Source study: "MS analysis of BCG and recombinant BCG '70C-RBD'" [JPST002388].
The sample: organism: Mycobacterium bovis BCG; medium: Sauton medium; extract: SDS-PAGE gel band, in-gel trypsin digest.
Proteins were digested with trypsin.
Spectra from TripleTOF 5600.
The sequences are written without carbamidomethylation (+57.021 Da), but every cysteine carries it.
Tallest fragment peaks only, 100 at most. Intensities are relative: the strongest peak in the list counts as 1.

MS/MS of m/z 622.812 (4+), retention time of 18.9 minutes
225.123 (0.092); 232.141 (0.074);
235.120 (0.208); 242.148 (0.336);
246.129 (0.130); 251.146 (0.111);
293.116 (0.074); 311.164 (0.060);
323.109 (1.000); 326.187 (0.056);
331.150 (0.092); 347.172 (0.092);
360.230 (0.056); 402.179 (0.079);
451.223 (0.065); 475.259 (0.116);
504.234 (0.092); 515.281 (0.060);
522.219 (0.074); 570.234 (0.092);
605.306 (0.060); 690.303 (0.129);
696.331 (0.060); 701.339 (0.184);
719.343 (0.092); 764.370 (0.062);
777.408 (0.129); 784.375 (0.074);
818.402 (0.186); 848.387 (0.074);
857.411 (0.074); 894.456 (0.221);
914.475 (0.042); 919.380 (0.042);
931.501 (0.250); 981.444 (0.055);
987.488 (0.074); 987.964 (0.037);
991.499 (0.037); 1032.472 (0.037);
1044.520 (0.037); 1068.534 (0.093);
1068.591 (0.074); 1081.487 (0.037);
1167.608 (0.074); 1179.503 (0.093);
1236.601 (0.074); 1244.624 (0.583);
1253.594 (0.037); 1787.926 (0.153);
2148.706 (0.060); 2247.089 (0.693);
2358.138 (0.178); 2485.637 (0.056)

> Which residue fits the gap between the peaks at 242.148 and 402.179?
The residue mass of cysteine (C) with carbamidomethylation is 160.031, which matches the gap of 160.031.

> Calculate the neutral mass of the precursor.
2487.219 Da, where the mass equals 4 times (m/z − 1.00728).

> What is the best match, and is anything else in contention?
IQCLGEPHATDVVHLVEDDGRK
Estimated confidence: 99%

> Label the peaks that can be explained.
225.123	b2-NH3+
235.120	internal PH
242.148	b2+
311.164	y8+++
360.230	y3+
402.179	b3+
475.259	y4+
701.339	b6+
719.343	y6+
777.408	y14++
818.402	y7+
894.456	y16++
914.475	y8-NH3+
931.501	y8+
987.488	y18++
1068.534	y9+
1167.608	y10+
1244.624	parent++
1787.926	y16+
2247.089	y20+
2358.138	y21-NH3+